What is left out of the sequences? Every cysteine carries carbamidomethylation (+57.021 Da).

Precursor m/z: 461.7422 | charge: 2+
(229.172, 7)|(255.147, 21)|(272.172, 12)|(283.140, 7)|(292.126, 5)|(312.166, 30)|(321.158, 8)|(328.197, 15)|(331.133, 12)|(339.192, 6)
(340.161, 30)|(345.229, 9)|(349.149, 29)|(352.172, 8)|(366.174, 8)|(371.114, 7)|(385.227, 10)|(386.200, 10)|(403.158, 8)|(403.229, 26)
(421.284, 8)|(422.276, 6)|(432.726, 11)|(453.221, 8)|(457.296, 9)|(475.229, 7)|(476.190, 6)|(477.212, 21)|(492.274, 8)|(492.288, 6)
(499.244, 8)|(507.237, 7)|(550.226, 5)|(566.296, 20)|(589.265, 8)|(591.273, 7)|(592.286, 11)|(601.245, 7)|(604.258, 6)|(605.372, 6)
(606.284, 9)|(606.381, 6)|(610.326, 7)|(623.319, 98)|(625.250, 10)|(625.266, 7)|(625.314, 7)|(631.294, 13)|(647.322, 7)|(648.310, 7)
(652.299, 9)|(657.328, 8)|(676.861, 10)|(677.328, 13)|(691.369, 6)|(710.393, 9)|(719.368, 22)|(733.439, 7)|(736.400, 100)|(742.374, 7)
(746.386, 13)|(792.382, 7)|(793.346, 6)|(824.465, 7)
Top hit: WLGYQQK (very strong, 98%)
PTMs: none | Chemical formula: C44H63N11O11 | Precursor error: -1.1 ppm | Backbone bonds with an ion: 5 of 6 | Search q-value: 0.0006 | From protein: Alpha-2-macroglobulin domain protein (SAMN05444388_101405, A0A1M5GGP9) | Protein positions: 1540-1546 | Order taken from the database: Q6-K7
Fragment assignments:
(229.172, 7) <n/a>|(255.147, 21) <n/a>|(272.172, 12) <a2>|(283.140, 7) <n/a>|(292.126, 5) <n/a>|(312.166, 30) <y5++>|(321.158, 8) <n/a>|(328.197, 15) <n/a>|(331.133, 12) <n/a>|(339.192, 6) <n/a>
(340.161, 30) <n/a>|(345.229, 9) <n/a>|(349.149, 29) <GYQ internal>|(352.172, 8) <n/a>|(366.174, 8) <n/a>|(371.114, 7) <n/a>|(385.227, 10) <n/a>|(386.200, 10) <y3-NH3>|(403.158, 8) <n/a>|(403.229, 26) <y3>
(421.284, 8) <n/a>|(422.276, 6) <n/a>|(432.726, 11) <n/a>|(453.221, 8) <precursor-NH3++>|(457.296, 9) <n/a>|(475.229, 7) <n/a>|(476.190, 6) <n/a>|(477.212, 21) <GYQQ internal>|(492.274, 8) <n/a>|(492.288, 6) <n/a>
(499.244, 8) <n/a>|(507.237, 7) <n/a>|(550.226, 5) <n/a>|(566.296, 20) <y4>|(589.265, 8) <n/a>|(591.273, 7) <n/a>|(592.286, 11) <n/a>|(601.245, 7) <n/a>|(604.258, 6) <n/a>|(605.372, 6) <n/a>
(606.284, 9) <y5-NH3>|(606.381, 6) <n/a>|(610.326, 7) <n/a>|(623.319, 98) <y5>|(625.250, 10) <n/a>|(625.266, 7) <n/a>|(625.314, 7) <n/a>|(631.294, 13) <b5-NH3>|(647.322, 7) <n/a>|(648.310, 7) <b5>
(652.299, 9) <n/a>|(657.328, 8) <n/a>|(676.861, 10) <n/a>|(677.328, 13) <n/a>|(691.369, 6) <n/a>|(710.393, 9) <n/a>|(719.368, 22) <y6-NH3>|(733.439, 7) <n/a>|(736.400, 100) <y6>|(742.374, 7) <n/a>
(746.386, 13) <n/a>|(792.382, 7) <n/a>|(793.346, 6) <n/a>|(824.465, 7) <n/a>

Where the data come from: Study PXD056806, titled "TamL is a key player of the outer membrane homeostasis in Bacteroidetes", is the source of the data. Biological source: Flavobacterium johnsoniae. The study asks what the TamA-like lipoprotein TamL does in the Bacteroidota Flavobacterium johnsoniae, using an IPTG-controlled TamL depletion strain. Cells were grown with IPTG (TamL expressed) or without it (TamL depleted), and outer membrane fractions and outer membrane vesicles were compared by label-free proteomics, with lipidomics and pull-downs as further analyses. Recorded for this sample: medium: CYE medium. The sample was digested using trypsin. Run on timsTOF Pro.